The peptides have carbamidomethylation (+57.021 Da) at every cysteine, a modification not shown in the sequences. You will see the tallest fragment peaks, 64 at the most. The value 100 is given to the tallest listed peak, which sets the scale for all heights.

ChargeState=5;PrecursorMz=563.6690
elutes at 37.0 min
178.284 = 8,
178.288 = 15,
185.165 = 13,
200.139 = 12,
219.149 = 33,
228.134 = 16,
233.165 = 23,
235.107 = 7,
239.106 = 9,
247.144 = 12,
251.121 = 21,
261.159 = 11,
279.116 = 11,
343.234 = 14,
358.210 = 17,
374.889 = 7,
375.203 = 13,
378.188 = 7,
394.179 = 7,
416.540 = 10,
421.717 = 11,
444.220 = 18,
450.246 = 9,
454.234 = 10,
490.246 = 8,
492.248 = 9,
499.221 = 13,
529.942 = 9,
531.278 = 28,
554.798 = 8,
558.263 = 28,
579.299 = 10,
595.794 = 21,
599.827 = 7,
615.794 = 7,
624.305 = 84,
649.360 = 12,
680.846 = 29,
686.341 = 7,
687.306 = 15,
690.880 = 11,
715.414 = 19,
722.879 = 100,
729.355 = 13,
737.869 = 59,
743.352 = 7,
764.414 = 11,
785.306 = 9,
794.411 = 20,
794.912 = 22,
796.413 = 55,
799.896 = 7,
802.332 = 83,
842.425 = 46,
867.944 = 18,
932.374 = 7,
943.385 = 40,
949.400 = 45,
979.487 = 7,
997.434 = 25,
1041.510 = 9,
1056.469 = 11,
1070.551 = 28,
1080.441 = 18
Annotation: 200.14 -> int LN-CO; 228.13 -> int LN; 233.17 -> int FL-CO; 251.12 -> int FM-CO; 261.16 -> int FL; 279.12 -> int FM; 375.20 -> int FLN; 416.54 -> y12^3+; 421.72 -> y8^2+; 444.22 -> b4; 450.25 -> y4; 454.23 -> y13^3+; 490.25 -> y9^2+; 492.25 -> y14^3+; 529.94 -> y15^3+; 558.26 -> b5; 595.79 -> y11^2+; 615.79 -> y12-NH3^2+; 624.31 -> y12^2+; 680.85 -> y13^2+; 687.31 -> b6; 729.36 -> y14-NH3^2+; 737.87 -> y14^2+; 785.31 -> b7-NH3; 794.41 -> y15^2+; 794.91 -> y15^2+ isotope; 802.33 -> b7; 842.43 -> y8; 867.94 -> y16^2+; 932.37 -> b8-NH3; 949.40 -> b8; 979.49 -> y9; 1080.44 -> b9
Assignment: RGTENEDFMFLNLGPNHPSAHGAFR
Match probability: 0.99
Not ruled out: none close
Modifications: none
Precursor error: -0.2 ppm
Matched intensity: 57%
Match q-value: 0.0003
From protein: NADH-quinone oxidoreductase subunit C/D (nuoC, Q8XCW9)
Position in protein: 208-232
Protein's organism: Escherichia coli
Observed mass: 2813.309 Da

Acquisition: Sample species: Escherichia coli. Recorded for this sample: run type: fraction series; strain: K12; material: affinity pull-down eluate from cell lysate; genotype: SPA-tagged yacL; treatment: anti-FLAG pull-down, bait YacL; extract: sulfo-SDA crosslinked tryptic peptides, peptide size exclusion fraction; fraction: SEC fraction 08. The digesting enzyme was trypsin. Instrument = Orbitrap Fusion Lumos.